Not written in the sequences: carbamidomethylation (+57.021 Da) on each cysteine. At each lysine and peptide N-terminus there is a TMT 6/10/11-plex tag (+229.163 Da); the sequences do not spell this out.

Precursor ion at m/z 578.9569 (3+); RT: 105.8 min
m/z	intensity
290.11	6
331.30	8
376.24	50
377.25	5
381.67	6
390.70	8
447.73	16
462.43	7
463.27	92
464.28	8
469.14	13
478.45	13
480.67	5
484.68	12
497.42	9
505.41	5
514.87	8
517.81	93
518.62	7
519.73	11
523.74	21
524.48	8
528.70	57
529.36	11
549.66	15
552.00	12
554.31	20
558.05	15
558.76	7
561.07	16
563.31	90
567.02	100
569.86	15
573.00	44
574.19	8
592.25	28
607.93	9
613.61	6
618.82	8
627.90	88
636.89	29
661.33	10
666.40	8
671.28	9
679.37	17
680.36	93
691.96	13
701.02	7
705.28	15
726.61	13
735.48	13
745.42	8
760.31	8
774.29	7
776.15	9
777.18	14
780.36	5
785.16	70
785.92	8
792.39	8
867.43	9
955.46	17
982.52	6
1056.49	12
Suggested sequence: DCSLSYTSESK
Posterior probability: 0.99
Modifications: only the fixed ones | Elemental formula: C67[13C]8H121N15[15N]2O27S | Calculated monoisotopic mass: 1733.8548 Da | Error: -3.4 ppm | Share of listed intensity explained: 54% | Bond coverage: 6 of 10 | Protein match: Fibulin-1 (Fbln1, D3ZQ25) | Position in protein: 49-59 | Species: Rattus norvegicus | Precursor neutral mass: 1733.849 Da
What each peak is: [(376.24, "y1"), (377.25, "y1 isotope"), (381.67, "y5-H2O++"), (390.70, "y5++"), (463.27, "y2"), (464.28, "y2 isotope"), (469.14, "b6-H2O++"), (478.45, "b6++"), (519.73, "b7-H2O++"), (528.70, "b7++"), (563.31, "b8-H2O++ or y8-H2O++"), (573.00, "prec-H2O+++"), (592.25, "b3 or y3"), (627.90, "b9-H2O++"), (636.89, "b9++"), (661.33, "y4-H2O"), (671.28, "b10-H2O++"), (679.37, "y4"), (680.36, "b10++"), (705.28, "b4"), (774.29, "b5-H2O"), (780.36, "y5"), (792.39, "b5"), (955.46, "b6"), (1056.49, "b7")]

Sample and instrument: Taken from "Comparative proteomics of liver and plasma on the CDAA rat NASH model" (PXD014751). The specimen is from Rattus norvegicus. Conditions of this sample: strain: Han Wistar (RjHan:WI); time: 12 weeks on diet; diet: CDAA and CSAA animals mixed in one TMT plex. Proteins were digested with trypsin. Tandem mass spectra were obtained on Orbitrap Fusion Lumos by means of CID fragmentation. Fragments were measured at unit resolution, so match them within 0.5 m/z.